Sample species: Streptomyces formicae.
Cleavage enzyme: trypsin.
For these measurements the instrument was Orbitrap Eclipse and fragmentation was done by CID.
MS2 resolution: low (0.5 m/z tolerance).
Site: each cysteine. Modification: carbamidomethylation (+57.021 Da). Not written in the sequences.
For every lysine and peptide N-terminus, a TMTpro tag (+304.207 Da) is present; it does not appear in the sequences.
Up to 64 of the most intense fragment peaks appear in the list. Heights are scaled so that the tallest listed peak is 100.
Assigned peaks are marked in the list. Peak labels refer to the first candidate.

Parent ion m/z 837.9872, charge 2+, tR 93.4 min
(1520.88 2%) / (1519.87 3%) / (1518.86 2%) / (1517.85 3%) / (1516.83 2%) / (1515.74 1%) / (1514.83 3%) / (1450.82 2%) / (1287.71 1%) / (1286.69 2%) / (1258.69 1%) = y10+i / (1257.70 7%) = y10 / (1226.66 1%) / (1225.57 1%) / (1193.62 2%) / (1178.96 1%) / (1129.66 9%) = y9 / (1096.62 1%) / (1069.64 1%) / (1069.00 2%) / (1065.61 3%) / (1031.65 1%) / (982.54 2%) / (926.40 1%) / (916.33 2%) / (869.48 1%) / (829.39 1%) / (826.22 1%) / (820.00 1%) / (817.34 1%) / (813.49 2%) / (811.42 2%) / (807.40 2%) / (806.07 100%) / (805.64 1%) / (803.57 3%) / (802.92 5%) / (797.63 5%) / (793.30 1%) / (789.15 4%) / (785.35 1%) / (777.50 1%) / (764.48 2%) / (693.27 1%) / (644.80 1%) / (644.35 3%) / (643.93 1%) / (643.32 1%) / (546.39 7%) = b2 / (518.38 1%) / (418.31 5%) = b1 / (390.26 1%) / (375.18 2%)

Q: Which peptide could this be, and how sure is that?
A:
#1 LQPLLLNWM(+15.99)AR (0.98)

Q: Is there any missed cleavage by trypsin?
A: Missed sites: 0.

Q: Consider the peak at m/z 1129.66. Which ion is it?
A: Ion y9 is the peak at m/z 1129.66: the last 9 residues (PLLLNWMAR), charge 1+.